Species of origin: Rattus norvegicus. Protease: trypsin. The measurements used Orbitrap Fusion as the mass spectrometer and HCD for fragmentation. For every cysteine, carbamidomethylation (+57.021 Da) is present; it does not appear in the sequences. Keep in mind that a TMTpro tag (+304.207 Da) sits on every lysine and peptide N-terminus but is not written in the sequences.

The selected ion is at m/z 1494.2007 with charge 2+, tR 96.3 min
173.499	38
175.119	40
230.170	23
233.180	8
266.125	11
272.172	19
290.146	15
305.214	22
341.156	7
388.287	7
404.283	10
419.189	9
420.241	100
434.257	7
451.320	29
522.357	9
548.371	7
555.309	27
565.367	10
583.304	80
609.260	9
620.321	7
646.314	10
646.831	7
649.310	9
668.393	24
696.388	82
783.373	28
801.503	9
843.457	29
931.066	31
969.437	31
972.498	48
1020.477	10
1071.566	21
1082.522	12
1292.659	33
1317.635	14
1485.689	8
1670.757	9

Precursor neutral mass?
Mass (neutral) 2986.387 Da, computed as (m/z − 1.00728) × 2.

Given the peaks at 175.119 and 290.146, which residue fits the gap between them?
The two peaks differ by 115.027; this matches aspartate (D), residue mass 115.027.

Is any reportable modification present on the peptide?
No modification to report.

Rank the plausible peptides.
DYIFEVMDCSMPLIGEHQVEDR (near certain, 99%)

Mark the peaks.
420.241 [b1+], 696.388 [b3+], 583.304 [b2+], 972.498 [b5+], 175.119 [y1+], 1292.659 [y11+], 969.437 [y8+], 843.457 [b4+], 783.373 [y6+], 555.309 [a2+], 668.393 [a3+], 305.214 [intact tag], 1071.566 [b6+], 290.146 [y2+], 1317.635 [b8+], 1082.522 [y9+], 266.125 [HQ internal], 646.314 [y5+], 1670.757 [y14+], 419.189 [y3+], 1485.689 [p-NH3++], 646.831 [y11++]

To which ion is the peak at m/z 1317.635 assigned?
The ion b8+ accounts for m/z 1317.635: the first 8 residues (DYIFEVMD), charge 1+.

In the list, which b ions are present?
b1, b2, b3, b4, b5, b6 and b8.